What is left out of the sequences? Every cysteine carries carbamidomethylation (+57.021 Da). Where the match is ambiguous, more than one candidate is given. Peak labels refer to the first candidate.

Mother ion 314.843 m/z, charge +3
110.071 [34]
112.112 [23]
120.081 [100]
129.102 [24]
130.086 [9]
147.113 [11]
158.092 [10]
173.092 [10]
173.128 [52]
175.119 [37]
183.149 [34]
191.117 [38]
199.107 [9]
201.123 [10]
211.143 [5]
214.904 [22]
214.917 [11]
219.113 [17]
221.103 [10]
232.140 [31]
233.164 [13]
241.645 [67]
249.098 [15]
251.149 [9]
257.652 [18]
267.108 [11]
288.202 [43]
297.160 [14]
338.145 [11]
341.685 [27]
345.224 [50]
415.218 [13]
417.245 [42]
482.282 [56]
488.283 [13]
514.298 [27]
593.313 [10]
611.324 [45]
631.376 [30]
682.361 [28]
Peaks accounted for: {"y1 +R": 175.119, "y2 +G": 232.140, "y3 +I": 345.224, "y4 +H": 482.282, "y4²⁺": 241.645, "y5 +E": 611.324, "y6 +A": 682.361, "y6²⁺": 341.685, "y7²⁺ +F": 415.218, "y1-NH3": 158.092, "y5-H2O": 593.313, "y5-H2O²⁺": 297.160, "a2": 233.164, "FA-CO internal": 191.117, "FA internal": 219.113, "EH-H2O internal": 249.098, "HI internal": 251.149, "EH internal": 267.108, "AEH internal": 338.145, "imm(H)": 110.071, "imm(F)": 120.081}
ID: IFAEHIGR, probability 99%
Theoretical neutral mass: 941.5083 Da
Bond coverage: 7 of 7
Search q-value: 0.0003
Observed mass: 941.507 Da

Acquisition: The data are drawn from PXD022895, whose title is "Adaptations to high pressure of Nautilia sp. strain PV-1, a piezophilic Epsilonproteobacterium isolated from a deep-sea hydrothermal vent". The sample was obtained from Nautilia sp. PV-1. Recorded for this sample: strain: PV-1; material: cells; genome: NZ_CP026530. The digest was prepared with trypsin. Spectra from Q Exactive HF.